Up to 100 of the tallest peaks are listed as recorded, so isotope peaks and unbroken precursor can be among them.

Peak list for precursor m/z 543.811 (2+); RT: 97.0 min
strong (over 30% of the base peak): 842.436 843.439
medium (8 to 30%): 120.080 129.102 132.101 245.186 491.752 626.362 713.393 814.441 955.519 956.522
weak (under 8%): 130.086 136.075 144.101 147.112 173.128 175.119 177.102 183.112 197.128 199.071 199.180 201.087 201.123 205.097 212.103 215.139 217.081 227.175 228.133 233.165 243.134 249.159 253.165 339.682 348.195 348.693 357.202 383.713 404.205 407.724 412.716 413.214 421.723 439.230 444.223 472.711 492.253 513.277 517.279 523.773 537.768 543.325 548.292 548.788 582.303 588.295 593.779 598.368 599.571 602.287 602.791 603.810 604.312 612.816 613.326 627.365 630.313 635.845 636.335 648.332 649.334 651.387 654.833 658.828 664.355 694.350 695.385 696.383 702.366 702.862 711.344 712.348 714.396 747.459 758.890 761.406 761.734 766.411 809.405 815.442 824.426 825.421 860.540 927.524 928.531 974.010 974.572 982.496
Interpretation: IRENLSEIL
ID confidence: fairly high
Monoisotopic mass: 1085.6081 Da
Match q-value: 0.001
Precursor neutral mass: 1085.607 Da
Order not fixed by the main ion series: I1-N4
Ion assignments: 132.101 y1; 245.186 y2; 513.277 b4; 626.362 b5; 713.393 b6; 357.202 b6++; 842.436 b7; 421.723 b7++; 955.519 b8; 227.175 y2-H2O; 253.165 b2-NH3; 695.385 b6-H2O; 348.195 b6-H2O++; 824.426 b7-H2O; 412.716 b7-H2O++; 598.368 a5; 814.441 a7; 927.524 a8; 173.128 LS-CO internal; 183.112 LS-H2O internal; 199.071 SE-H2O internal; 201.123 LS internal; 215.139 EI-CO internal; 217.081 SE internal; 228.133 NL internal; 243.134 EI internal; 348.693 b6-H2O++ 13C; 413.214 b7-H2O++ 13C; 627.365 b5 13C; 696.383 b6-H2O 13C; 714.396 b6 13C; 815.442 a7 13C; 843.439 b7 13C; 928.531 a8 13C; 956.522 b8 13C

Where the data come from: Conditions of this sample: material: cell lysate; treatment: vehicle (DMSO); time: 4 h. The sample was digested using trypsin. The experiment used Orbitrap Fusion as its mass spectrometer.